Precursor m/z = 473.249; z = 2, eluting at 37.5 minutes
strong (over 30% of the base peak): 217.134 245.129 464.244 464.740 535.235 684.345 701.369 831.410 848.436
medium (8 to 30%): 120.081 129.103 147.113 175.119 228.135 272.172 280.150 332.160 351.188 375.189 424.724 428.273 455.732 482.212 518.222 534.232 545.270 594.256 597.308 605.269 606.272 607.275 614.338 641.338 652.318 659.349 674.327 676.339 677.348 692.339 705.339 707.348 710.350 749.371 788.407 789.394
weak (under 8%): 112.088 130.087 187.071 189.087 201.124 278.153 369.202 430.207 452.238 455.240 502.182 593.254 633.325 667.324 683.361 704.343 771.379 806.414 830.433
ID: PFSGERPR
Estimated confidence: 99%
Mods: none
Share of listed intensity explained: 59%
Precursor neutral mass: 944.483 Da
Order not shown by the fragments: G4-E5
Peak assignments: 175.119 y(1), 272.172 y(2), 428.273 y(3), 614.338 y(5), 701.369 y(6), 351.188 y(6)++, 848.436 y(7), 424.724 y(7)++, 245.129 b(2), 332.160 b(3), 518.222 b(5), 674.327 b(6), 771.379 b(7), 597.308 y(5)-NH3, 683.361 y(6)-H2O, 684.345 y(6)-NH3, 830.433 y(7)-H2O, 831.410 y(7)-NH3, 217.134 a(2), 464.244 precursor-H2O++, 464.740 precursor-NH3++, 187.071 internal GE, 430.207 internal SGER, 112.088 imm(R-NH3), 120.081 imm(F)

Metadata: Taxon: Homo sapiens. Note that fragmentation was by HCD.